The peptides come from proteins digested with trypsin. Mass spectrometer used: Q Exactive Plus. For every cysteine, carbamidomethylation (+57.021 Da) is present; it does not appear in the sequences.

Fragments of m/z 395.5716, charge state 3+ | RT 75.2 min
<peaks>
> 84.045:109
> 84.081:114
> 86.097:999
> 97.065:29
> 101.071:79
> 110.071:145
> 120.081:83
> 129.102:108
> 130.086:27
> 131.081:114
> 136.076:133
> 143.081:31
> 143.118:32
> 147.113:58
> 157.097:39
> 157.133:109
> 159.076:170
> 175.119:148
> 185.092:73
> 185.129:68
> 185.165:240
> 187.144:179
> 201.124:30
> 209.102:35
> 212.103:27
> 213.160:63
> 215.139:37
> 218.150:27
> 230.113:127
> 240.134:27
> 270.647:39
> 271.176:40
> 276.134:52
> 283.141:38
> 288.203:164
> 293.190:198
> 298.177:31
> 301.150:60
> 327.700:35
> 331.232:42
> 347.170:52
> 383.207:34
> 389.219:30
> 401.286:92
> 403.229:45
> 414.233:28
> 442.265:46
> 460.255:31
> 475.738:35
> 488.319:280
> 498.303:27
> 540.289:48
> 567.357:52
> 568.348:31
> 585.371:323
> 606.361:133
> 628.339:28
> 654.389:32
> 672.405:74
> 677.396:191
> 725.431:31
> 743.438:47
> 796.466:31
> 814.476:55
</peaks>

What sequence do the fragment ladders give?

A neutral mass of 1183.693 Da follows from the precursor at m/z 395.5716 with charge 3+.

y series from the C-terminal end, starting value H2O + H+ (19.018):
y1 175.119: +156.101 = R
y2 288.203: +113.084 = L/I
y3 401.286: +113.083 = L/I
y4 488.319: +87.033 = S
y5 585.371: +97.052 = P
y6 672.405: +87.034 = S
y7 743.438: +71.033 = A
y8 814.476: +71.038 = A
How far from the last y ion to MH+? 370.22 = a gap of unknown composition

b series (read from the N-terminus; start 1.007, a proton):
b2 213.160: +212.153 = a gap, perhaps L/I + V
b(n) 442.265: +229.105 = a gap, perhaps Q + T

From b 213.160, y 814.476 and the neutral mass: 158.07 = a gap, perhaps A + S, or G + T

From these steps alone: <212.153><158.07>AASPSLLR. Mass does not tell L from I, so L stands for either.

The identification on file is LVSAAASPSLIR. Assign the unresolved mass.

LV accounts for the 212.153 gap (calc. 212.152).
SA accounts for the 158.07 gap (calc. 158.069).
Whole peptide: calculated 1183.692 Da, measured 1183.693.

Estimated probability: 99%
Ion assignments:
  86.097 imm. L/I
  131.081 SA-CO internal
  143.081 AA internal
  157.097 SP-CO internal
  159.076 SA internal
  175.119 y1
  185.092 SP internal
  185.165 a2
  201.124 SL internal
  212.103 SAA-H2O internal
  213.160 b2
  230.113 SAA internal
  271.176 y2-NH3
  288.203 y2
  293.190 y5^2
  298.177 PSL internal
  301.150 SAAA internal
  327.700 y6-H2O^2
  401.286 y3
  442.265 b5
  488.319 y4
  567.357 y5-H2O
  568.348 y5-NH3
  585.371 y5
  654.389 y6-H2O
  672.405 y6
  725.431 y7-H2O
  743.438 y7
  796.466 y8-H2O
  814.476 y8
Looks chimeric with: IAFQLAK (2+, m/z 395.74): y1 147.113, b2 185.129, y2 218.150, y3 331.232, b4 460.255, y5 606.361, y6 677.396